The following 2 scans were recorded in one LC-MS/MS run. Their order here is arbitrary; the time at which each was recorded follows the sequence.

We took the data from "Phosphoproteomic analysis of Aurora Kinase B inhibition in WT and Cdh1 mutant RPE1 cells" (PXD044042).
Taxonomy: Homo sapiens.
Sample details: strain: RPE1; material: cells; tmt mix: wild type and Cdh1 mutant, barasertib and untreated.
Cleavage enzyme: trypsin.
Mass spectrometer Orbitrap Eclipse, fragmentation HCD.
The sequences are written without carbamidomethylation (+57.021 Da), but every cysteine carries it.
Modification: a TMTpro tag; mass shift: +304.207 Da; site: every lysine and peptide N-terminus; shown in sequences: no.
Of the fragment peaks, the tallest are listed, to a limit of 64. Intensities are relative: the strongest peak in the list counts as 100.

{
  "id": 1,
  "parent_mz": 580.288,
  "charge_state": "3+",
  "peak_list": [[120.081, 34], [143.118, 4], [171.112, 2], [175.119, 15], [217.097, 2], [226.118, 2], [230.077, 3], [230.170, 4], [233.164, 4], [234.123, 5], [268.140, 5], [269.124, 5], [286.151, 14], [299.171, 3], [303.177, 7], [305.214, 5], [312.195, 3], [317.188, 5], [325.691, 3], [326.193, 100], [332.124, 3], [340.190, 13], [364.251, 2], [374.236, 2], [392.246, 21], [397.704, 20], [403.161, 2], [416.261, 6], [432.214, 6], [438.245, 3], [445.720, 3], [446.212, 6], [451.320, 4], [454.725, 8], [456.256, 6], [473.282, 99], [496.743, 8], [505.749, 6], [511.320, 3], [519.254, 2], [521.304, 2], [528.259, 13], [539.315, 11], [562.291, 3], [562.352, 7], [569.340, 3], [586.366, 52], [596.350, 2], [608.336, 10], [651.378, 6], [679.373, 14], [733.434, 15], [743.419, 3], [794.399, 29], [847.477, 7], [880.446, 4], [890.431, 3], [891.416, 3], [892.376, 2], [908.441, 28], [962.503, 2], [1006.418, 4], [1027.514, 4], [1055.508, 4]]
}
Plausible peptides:
1) SFS[Phospho]ADNFIGIQR - confident, 99%
Ions assigned:
m/z 120.081: F immonium
m/z 143.118: int IG-CO
m/z 171.112: int IG
m/z 175.119: y1
m/z 230.077: int DN
m/z 286.151: y2-NH3
m/z 299.171: int GIQ
m/z 303.177: y2
m/z 305.214: whole tag
m/z 364.251: a1
m/z 392.246: b1
m/z 416.261: y3
m/z 456.256: y4-NH3
m/z 473.282: y4
m/z 511.320: a2
m/z 521.304: b2-H2O
m/z 539.315: b2
m/z 569.340: y5-NH3
m/z 586.366: y5
m/z 608.336: b3-H3PO4
m/z 679.373: b4-H3PO4
m/z 733.434: y6
m/z 794.399: b5-H3PO4
m/z 847.477: y7
m/z 892.376: b5
m/z 908.441: b6-H3PO4
m/z 962.503: y8
m/z 1006.418: b6
m/z 1055.508: b7-H3PO4
RT: 72.2 min

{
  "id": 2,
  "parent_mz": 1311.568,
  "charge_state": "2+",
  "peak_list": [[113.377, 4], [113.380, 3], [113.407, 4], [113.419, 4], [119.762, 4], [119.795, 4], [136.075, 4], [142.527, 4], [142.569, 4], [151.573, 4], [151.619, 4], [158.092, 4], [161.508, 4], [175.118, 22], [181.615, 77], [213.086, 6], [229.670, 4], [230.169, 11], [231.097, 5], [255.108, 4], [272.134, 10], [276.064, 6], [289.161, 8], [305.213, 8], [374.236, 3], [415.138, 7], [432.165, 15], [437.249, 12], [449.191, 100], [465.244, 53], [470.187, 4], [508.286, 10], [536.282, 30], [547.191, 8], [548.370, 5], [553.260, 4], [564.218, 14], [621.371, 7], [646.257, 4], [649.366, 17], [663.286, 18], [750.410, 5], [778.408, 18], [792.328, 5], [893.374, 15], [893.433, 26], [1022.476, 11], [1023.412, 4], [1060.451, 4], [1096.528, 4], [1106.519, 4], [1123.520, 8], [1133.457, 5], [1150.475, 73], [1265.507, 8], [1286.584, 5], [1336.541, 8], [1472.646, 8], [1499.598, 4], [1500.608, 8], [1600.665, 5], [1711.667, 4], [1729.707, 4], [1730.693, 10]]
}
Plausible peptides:
1) CALEDETYADGAETEVDCNR - confident, 99%
Ions assigned:
m/z 136.075: Y immonium
m/z 158.092: y1-NH3
m/z 175.118: y1
m/z 213.086: int ET-H2O
m/z 231.097: int ET
m/z 272.134: y2-NH3
m/z 276.064: int DC
m/z 289.161: y2
m/z 305.213: whole tag
m/z 432.165: y3-NH3
m/z 437.249: a1
m/z 449.191: y3
m/z 465.244: b1
m/z 508.286: a2
m/z 536.282: b2
m/z 547.191: y4-NH3
m/z 564.218: y4
m/z 621.371: a3
m/z 646.257: y5-NH3
m/z 649.366: b3
m/z 663.286: y5
m/z 750.410: a4
m/z 778.408: b4
m/z 792.328: y6
m/z 893.374: y7
m/z 893.433: b5
m/z 1022.476: b6
m/z 1123.520: b7
m/z 1133.457: y10-NH3
m/z 1150.475: y10
m/z 1265.507: y11
m/z 1286.584: b8
m/z 1336.541: y12
m/z 1472.646: b10
m/z 1499.598: y13
m/z 1600.665: y14
m/z 1711.667: y15-H2O
m/z 1729.707: y15
RT: 36.4 min